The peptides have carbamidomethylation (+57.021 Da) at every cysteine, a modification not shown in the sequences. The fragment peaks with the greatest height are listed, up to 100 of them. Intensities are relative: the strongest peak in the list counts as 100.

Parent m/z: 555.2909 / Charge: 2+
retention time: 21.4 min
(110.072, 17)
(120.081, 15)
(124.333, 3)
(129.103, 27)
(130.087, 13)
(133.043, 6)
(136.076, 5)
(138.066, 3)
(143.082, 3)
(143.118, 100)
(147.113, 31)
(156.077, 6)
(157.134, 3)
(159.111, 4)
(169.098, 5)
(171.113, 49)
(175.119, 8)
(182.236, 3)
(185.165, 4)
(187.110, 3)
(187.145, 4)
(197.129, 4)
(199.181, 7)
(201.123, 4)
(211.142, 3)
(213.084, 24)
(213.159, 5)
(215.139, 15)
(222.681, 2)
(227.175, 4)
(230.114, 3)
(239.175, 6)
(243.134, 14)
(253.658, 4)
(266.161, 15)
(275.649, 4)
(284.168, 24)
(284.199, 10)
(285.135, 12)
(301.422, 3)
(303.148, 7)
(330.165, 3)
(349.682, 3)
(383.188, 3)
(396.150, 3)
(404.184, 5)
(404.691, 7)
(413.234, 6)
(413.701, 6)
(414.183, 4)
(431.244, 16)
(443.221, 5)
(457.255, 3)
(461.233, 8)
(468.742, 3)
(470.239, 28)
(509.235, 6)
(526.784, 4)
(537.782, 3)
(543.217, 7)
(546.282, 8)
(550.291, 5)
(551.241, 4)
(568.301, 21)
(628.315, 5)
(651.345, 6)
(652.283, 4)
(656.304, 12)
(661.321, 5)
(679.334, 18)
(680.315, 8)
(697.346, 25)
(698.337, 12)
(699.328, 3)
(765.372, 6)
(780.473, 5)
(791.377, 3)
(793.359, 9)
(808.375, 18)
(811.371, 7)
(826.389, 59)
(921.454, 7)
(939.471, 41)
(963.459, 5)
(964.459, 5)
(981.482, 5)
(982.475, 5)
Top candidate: GLLEEHFHK
Est. probability: 0.99
Competing matches: none found
Mods: none; Chemical formula: C51H76N14O14; Calculated monoisotopic mass: 1108.5665 Da; Precursor error: +0.6 ppm; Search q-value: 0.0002; From protein: Serine hydroxymethyltransferase (shmt1, Q7SXN1); Protein positions: 409-417; Protein's organism: Danio rerio; Measured neutral mass: 1108.567 Da; Stretches of unproven order: none
Fragment annotation: 110.072 = imm. H; 120.081 = imm. F; 129.103 = y_1-18; 130.087 = y_1-17; 143.118 = a_2; 147.113 = y_1; 171.113 = b_2; 199.181 = int. LL-28; 215.139 = int. LE-28; 227.175 = int. LL; 243.134 = int. LE; 266.161 = y_2-18; 284.168 = y_2; 284.199 = b_3; 285.135 = int. HF; 396.150 = int. EEH; 404.691 = y_6-18^2; 413.234 = b_4; 413.701 = b_7^2; 431.244 = y_3; 461.233 = y_7-18^2; 470.239 = y_7^2; 509.235 = int. LEEH; 526.784 = y_8^2; 546.282 = precursor-18^2; 550.291 = y_4-18; 551.241 = int. EHFH; 568.301 = y_4; 651.345 = a_6; 661.321 = b_6-18; 679.334 = b_6; 680.315 = y_5-17; 697.346 = y_5; 808.375 = y_6-18; 826.389 = y_6; 921.454 = y_7-18; 939.471 = y_7; 963.459 = b_8; 964.459 = b_8 13C

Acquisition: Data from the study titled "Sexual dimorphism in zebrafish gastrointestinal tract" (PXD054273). The sample comes from Danio rerio. Conditions of this sample: material: gastrointestinal tract. The proteins had been digested by trypsin. Acquired on Q Exactive HF with HCD.